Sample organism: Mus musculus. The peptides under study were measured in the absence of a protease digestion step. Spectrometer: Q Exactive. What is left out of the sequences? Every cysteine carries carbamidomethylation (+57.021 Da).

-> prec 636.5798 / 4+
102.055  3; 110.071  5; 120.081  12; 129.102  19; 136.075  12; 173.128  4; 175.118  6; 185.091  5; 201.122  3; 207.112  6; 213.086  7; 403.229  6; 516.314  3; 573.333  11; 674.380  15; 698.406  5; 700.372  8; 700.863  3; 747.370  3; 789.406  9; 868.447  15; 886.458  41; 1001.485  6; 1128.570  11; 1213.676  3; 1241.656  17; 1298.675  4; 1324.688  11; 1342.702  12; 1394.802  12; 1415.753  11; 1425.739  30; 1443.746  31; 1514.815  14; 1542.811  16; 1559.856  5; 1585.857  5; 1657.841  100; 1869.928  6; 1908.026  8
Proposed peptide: RVLSCPRCVLTTVDPDTGIIDR - 99%
Molecular formula: C106H183N33O35S2
Monoisotopic mass: 2542.2996 Da
Mass error: -3.7 ppm
Share of listed intensity explained: 80%
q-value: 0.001
Organism: Mus musculus
Neutral mass: 2542.290 Da
Marked peaks: y1 (175.118); y3 (403.229); y4 (516.314); y5 (573.333); y6 (674.380); y7 (789.406); y8 (886.458); y9 (1001.485); b9 (1128.570); b10 (1241.656); b11 (1342.702); b12 (1443.746); b13 (1542.811); b14 (1657.841); b16 (1869.928); y8-H2O (868.447); b2-NH3++ (120.081); b11-H2O (1324.688); b12-H2O (1425.739); a12 (1415.753); a13 (1514.815); internal LS-CO (173.128); internal DP-CO (185.091); internal LS (201.122); internal DP (213.086)